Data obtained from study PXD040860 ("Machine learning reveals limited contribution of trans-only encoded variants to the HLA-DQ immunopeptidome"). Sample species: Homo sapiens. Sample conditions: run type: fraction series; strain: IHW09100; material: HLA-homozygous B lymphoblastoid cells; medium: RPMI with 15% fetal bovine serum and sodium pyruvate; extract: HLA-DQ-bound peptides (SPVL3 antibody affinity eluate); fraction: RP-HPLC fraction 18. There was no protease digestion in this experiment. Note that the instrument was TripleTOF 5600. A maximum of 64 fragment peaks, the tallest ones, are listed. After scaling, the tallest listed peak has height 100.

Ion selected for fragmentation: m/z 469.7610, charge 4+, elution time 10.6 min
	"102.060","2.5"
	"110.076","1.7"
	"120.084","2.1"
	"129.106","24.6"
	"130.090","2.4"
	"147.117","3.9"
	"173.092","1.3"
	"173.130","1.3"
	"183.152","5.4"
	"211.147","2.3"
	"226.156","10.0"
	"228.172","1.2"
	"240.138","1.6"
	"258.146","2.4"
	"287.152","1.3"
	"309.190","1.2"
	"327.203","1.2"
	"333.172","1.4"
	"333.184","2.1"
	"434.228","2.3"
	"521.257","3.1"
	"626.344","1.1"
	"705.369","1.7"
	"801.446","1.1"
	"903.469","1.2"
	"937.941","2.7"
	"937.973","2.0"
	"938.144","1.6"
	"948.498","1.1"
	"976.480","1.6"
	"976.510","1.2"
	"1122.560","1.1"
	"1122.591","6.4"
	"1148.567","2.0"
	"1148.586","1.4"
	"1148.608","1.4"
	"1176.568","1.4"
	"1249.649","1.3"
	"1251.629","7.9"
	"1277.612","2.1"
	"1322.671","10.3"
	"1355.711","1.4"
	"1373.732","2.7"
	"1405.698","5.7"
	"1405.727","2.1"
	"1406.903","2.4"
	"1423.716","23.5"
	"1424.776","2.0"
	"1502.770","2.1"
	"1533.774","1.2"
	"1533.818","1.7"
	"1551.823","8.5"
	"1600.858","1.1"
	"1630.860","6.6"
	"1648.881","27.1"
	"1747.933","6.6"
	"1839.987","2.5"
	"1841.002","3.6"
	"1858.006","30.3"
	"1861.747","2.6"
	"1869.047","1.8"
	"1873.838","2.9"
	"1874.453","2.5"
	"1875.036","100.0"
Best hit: KVPKTAENFRALSTGEK
Confidence: confident
Modifications: none
Monoisotopic mass: 1875.0214 Da
Precursor error: -3.5 ppm
Bond coverage: 12 of 16
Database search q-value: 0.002
From protein: Peptidyl-prolyl cis-trans isomerase A (PPIA, P62937)
Position in protein: 28-44
Species: Homo sapiens
Residues the ladder does not order: N8-R10, A11-L12, E16-K17
Peak assignments: b_2-NH3 at 211.147, b_2 at 228.172, y_2-H2O at 258.146, int(PKT-H2O) at 309.190, int(PKT) at 327.203, y_3 at 333.172, y_4 at 434.228, y_5 at 521.257, y_7 at 705.369, y_10 at 1122.591, y_11 at 1251.629, y_12 at 1322.671, y_13-H2O at 1405.698, y_13 at 1423.716, b_13-H2O at 1424.776, y_14-H2O at 1533.818, y_14 at 1551.823, b_15 at 1600.858, y_15-H2O at 1630.860, y_15 at 1648.881, y_16 at 1747.933